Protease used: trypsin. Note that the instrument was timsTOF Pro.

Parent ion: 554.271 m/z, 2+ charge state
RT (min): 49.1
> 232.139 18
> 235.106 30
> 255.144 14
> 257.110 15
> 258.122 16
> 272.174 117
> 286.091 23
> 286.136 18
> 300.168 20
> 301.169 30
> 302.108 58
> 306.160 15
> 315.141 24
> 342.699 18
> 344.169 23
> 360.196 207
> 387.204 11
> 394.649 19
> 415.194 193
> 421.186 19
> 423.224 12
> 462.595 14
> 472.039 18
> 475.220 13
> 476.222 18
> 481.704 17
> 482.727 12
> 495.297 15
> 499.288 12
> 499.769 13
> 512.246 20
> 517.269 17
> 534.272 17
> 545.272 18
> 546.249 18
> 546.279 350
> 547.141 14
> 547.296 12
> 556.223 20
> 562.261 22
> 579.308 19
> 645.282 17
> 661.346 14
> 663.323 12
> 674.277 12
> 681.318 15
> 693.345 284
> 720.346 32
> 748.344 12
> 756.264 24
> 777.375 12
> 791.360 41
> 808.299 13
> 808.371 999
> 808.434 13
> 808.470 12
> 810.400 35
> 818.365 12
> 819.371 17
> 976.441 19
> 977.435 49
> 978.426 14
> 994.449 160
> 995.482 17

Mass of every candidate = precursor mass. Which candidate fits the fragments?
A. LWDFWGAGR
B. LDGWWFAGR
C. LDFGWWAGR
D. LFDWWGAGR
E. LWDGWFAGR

The answer is A, LWDFWGAGR. How many b and y ions does each candidate match? 10 for A, 3 for B, 2 for C, 6 for D and 6 for E.

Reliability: near certain, 99%
Fragment matches: 232.139 = y2, 360.196 = y4, 546.279 = y5, 693.345 = y6, 808.371 = y7, 994.449 = y8, 300.168 = b2, 415.194 = b3, 562.261 = b4, 748.344 = b5, 976.441 = y8-H2O, 977.435 = y8-NH3, 272.174 = a2, 387.204 = a3, 534.272 = a4, 720.346 = a5, 545.272 = precursor-H2O²⁺, 315.141 = int(WGA)